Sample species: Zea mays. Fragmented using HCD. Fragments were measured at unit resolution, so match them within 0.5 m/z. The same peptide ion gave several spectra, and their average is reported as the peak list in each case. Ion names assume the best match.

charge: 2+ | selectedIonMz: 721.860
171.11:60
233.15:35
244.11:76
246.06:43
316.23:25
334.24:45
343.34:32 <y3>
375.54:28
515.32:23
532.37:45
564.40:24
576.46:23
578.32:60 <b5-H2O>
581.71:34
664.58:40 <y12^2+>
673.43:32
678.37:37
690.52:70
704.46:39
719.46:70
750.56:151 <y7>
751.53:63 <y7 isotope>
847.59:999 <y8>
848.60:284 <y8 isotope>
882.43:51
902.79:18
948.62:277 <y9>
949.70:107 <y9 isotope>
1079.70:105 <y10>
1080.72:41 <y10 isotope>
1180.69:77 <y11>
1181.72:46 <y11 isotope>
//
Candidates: {"DM(ox)TMTPPGPRPVK": 0.90, "DMTM(ox)TPPGPRPVK": 0.10}
Same sequence; the site is what is uncertain.
Theoretical neutral mass: 1441.7058 Da
Explained intensity: 75%
Bond coverage: 7 of 12
Order not shown by the fragments: P7-R10, P11-K13